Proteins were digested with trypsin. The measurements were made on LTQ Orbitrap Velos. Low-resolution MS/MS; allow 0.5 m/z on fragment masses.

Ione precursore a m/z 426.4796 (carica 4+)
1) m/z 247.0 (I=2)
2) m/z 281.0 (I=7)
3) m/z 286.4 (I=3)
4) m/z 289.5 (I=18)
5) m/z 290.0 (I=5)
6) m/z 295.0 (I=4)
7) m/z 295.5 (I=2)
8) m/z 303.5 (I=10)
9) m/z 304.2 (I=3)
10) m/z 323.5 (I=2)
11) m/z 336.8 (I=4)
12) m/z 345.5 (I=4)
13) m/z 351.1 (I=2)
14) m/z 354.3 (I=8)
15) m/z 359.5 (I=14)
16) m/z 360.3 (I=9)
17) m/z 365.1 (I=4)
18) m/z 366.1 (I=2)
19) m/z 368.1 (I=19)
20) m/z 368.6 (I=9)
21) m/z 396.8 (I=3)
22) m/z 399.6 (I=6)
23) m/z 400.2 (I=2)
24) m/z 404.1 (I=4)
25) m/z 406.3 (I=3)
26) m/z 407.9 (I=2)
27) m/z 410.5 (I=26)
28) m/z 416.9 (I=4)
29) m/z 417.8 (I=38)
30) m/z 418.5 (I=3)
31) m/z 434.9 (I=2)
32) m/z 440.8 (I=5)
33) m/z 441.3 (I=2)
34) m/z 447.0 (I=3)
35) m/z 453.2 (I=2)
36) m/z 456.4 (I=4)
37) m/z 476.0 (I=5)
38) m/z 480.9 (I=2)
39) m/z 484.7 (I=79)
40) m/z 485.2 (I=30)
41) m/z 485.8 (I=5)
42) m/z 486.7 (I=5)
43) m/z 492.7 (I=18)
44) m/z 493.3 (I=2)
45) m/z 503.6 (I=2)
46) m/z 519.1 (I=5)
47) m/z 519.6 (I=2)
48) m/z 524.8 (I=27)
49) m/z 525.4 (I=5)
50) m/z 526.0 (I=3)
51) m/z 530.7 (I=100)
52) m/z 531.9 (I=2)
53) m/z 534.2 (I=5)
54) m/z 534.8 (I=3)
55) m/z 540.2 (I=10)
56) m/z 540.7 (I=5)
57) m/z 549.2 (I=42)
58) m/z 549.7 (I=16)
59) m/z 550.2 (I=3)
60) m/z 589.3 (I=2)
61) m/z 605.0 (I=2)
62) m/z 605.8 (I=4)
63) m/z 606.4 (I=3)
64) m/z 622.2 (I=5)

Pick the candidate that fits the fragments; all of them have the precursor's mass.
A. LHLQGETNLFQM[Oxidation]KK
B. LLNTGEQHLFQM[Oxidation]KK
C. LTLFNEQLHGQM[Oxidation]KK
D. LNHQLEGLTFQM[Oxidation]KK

Final answer: D, LNHQLEGLTFQM[Oxidation]KK. Tally of matched b and y ions: 11 for A, 7 for B, 9 for C and 23 for D.

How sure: 0.99
Matched peaks: b6^2+ (368.1) | y8^2+ (484.7) | y12^3+ (492.7) | y13^3+ (530.7) | y9^2+ (549.2)